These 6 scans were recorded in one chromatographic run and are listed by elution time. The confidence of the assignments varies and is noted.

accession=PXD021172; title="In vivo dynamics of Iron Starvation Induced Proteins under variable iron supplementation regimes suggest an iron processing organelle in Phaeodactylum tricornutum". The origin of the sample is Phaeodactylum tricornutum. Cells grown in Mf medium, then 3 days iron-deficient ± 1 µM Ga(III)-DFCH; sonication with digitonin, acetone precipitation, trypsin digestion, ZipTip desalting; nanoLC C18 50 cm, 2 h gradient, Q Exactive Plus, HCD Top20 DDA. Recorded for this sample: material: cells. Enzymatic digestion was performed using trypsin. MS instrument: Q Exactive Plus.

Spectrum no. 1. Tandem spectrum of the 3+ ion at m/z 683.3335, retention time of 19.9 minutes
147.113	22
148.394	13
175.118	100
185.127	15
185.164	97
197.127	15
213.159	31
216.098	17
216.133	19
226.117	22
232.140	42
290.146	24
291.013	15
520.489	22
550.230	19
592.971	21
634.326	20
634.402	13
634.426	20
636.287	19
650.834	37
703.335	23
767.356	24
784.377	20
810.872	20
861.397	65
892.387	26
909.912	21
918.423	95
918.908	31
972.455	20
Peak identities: y1 at 175.118 | y2 at 290.146 | y8 at 892.387 | y13^2 at 703.335 | y14^2 at 767.356 | y15^2 at 810.872 | y16^2 at 861.397 | y17^2 at 918.423 | b2 at 213.159 | b13^2 at 650.834 | y17-17^2 at 909.912 | a2 at 185.164 | int NT at 216.098
Peptide candidates:
1) VLNTSQGNEAK[Methyl]GSDTLEDR: 60%
2) VLNTSQGNE[Methyl]AKGSDTLEDR: 25%
The peaks do not settle the modification site.
Neutral mass: 2046.979 Da

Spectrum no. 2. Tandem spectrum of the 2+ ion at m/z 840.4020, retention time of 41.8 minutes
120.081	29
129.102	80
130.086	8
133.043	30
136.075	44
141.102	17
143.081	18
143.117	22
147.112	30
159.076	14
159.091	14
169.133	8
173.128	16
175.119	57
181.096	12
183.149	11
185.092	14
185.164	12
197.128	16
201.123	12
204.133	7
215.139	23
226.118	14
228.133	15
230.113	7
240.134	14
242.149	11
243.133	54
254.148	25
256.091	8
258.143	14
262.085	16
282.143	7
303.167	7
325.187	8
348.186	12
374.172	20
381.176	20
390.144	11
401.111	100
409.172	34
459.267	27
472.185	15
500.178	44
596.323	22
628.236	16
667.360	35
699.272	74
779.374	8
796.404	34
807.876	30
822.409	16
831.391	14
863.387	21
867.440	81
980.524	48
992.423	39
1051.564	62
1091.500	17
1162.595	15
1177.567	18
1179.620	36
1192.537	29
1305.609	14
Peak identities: y1 at 175.119 | y7 at 863.387 | y8 at 992.423 | y9 at 1091.500 | y10 at 1192.537 | y11 at 1305.609 | b2 at 243.133 | b3 at 374.172 | a2 at 215.139 | p-17^2 at 831.391
Peptide candidates:
1) LEMLTVESQEEQSR isolated at M+1: 99%
Monoisotopic mass: 1677.7880 Da
Matched intensity: 18%
Taxon: Phaeodactylum tricornutum
Neutral mass: 1678.789 Da (M+1 peak)

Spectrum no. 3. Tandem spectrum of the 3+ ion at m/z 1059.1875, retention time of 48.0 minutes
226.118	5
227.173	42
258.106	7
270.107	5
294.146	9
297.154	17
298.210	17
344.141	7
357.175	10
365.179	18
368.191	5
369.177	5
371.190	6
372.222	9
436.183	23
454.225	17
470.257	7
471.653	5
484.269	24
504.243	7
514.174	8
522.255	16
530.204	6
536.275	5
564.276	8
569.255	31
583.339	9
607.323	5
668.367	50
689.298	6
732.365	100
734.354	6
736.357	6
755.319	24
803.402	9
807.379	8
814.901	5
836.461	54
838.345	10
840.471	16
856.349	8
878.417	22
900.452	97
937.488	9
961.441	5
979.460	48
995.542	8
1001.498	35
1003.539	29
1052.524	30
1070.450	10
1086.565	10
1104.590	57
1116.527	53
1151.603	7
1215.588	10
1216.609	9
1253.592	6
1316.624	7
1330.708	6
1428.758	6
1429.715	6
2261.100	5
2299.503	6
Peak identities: y2 at 294.146 | y3 at 365.179 | y5 at 564.276 | y7 at 732.365 | y8 at 803.402 | y9 at 900.452 | y10 at 1001.498 | y11 at 1116.527 | y12 at 1215.588 | b2 at 227.173 | b3 at 298.210 | b5 at 484.269 | b6 at 583.339 | b8 at 840.471 | b9 at 1003.539 | b10 at 1104.590 | b14 at 1428.758 | y4-64 at 372.222 | y7-64 at 668.367 | y9-64 at 836.461 | y11-64 at 1052.524 | b10-18 at 1086.565 | int PGA at 226.118 | int AAD at 258.106 | int PAQ at 297.154 | int VED at 344.141 | int AADV at 357.175 | int APAQ at 368.191 | int IAAD at 371.190 | int PGAVE at 454.225 | int PAPAQA at 536.275 | int PGAVED at 569.255
Peptide candidates:
1) IIAADVKEYTPGAVEDADTVDTPAPAQAAM[Oxidation]K isolated at M+1: 99%
Monoisotopic mass: 3173.5438 Da
Matched intensity: 72%
Taxon: Phaeodactylum tricornutum
Neutral mass: 3174.541 Da (M+1 peak)

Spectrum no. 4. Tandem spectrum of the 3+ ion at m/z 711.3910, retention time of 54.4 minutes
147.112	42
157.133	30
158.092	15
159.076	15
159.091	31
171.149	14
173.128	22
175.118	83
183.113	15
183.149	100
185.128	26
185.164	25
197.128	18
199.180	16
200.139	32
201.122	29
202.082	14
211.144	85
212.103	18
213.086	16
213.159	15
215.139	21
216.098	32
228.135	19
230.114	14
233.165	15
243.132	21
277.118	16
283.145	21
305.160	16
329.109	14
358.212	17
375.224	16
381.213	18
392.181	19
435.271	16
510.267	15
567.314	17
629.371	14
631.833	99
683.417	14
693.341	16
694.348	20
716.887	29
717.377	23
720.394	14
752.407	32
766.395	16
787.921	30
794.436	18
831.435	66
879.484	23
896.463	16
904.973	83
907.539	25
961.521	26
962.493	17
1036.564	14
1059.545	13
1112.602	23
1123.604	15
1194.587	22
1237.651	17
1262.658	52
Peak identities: y1 at 175.118 | y11 at 1262.658 | y11^2 at 631.833 | y13^2 at 716.887 | y16^2 at 831.435 | y17^2 at 904.973 | y18^2 at 961.521 | b2 at 211.144 | b6 at 629.371 | b14^2 at 752.407 | b15^2 at 787.921 | y1-17 at 158.092 | y17-17^2 at 896.463 | b13-17^2 at 694.348 | a2 at 183.149 | int IA-28 at 157.133 | int SA at 159.076 | int IA at 185.128 | int SAA-18 at 212.103 | int SAA at 230.114 | int PIF at 358.212
Peptide candidates:
1) IPIFSAAGLPH[Carbamidomethyl]NEVAAQIAR: 25%
2) IPIFSAAGLPHNE[Carbamidomethyl]VAAQIAR: 10%
The peaks do not settle the modification site.
Neutral mass: 2131.151 Da

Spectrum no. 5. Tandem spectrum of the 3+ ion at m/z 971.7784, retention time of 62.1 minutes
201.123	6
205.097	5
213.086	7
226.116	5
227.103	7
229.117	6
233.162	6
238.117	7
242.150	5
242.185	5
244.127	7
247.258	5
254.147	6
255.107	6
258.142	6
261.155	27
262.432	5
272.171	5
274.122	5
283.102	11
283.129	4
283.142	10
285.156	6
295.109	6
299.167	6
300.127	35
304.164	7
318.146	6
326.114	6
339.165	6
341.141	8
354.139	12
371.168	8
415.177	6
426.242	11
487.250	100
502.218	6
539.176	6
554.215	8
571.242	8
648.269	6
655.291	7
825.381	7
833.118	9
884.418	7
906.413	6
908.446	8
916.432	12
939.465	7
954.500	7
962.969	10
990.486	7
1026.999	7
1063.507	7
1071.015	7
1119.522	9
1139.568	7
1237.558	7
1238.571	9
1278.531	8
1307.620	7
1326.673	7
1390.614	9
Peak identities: y2 at 261.155 | y4 at 487.250 | y4^2 at 244.127 | y8 at 916.432 | y9 at 1063.507 | y11 at 1237.558 | y23^2 at 1307.620 | b2 at 300.127 | b3 at 371.168 | b5 at 571.242 | y5-17^2 at 285.156 | b2-17 at 283.102 | b3-17 at 354.139 | b5-17 at 554.215 | int TV at 201.123 | int PE at 227.103 | int EV at 229.117 | int EK at 258.142 | int LC[Carbamidomethyl] at 274.122 | int PEN at 341.141 | y11 13C at 1238.571
Peptide candidates:
1) [Carbamidomethyl]-NQAEALC[Carbamidomethyl]FEAEKEVSSFNDTVPENK: 30%
Neutral mass: 2912.313 Da

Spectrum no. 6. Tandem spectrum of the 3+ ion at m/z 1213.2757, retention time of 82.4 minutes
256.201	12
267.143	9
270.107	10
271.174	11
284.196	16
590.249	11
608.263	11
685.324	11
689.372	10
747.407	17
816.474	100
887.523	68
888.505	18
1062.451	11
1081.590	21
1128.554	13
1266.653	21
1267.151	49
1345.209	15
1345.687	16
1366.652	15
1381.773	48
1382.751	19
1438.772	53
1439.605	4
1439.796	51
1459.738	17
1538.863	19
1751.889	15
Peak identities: y7 at 816.474 | y8 at 887.523 | y9 at 1081.590 | y12 at 1438.772 | y22^2 at 1266.653 | b6 at 608.263 | b6-18 at 590.249 | y22^2 13C at 1267.151
Peptide candidates:
1) STGSFQINDGVGYFEGQVVDVPFLH[Carbamidomethyl]APGFIQVR: 35%
Neutral mass: 3636.805 Da